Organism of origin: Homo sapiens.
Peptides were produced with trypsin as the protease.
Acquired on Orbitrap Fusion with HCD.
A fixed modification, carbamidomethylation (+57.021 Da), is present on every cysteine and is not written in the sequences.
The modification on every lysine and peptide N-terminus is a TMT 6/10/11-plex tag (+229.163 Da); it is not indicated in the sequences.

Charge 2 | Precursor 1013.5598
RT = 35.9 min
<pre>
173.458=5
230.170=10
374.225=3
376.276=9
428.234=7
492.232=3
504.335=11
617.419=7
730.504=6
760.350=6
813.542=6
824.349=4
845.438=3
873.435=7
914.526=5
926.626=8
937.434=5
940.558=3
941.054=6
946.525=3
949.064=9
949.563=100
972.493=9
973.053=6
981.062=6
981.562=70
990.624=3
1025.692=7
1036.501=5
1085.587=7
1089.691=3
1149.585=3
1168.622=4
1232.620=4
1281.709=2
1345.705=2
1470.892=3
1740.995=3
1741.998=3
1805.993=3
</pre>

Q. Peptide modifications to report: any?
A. Affirmative: oxidation on M1 and oxidation on M9.

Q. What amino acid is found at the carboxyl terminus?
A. K (lysine).

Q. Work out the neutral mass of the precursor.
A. Result 2025.105 Da; calc: (m/z − 1.00728) × 2.

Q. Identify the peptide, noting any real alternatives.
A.
#1 M[+15.9949]DMSNIVLM[+15.9949]LIQK [0.95]

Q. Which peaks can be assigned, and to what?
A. y1 = 376.276, y2 = 504.335, y3 = 617.419, y4 = 730.504, y6 = 990.624, y7 = 1089.691, b2 = 492.232, b5 = 824.349, b6 = 937.434, b7 = 1036.501, b8 = 1149.585, y5-CH4SO = 813.542, y6-CH4SO = 926.626, y7-CH4SO = 1025.692, y11-CH4SO = 1470.892, b2-CH4SO = 428.234, b5-CH4SO = 760.350, b6-CH4SO = 873.435, b8-CH4SO = 1085.587, b9-CH4SO = 1232.620, b10-CH4SO = 1345.705, precursor-CH4SO(2+) = 981.562, whole tag = 230.170

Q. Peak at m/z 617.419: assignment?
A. Peak m/z 617.419 -> y3: the last 3 residues (IQK), charge 1+.

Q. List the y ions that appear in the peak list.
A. y1, y2, y3, y4, y6 and y7.

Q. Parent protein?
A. A-kinase anchor protein 4 (AKAP4, Q5JQC9), residues 624 to 636.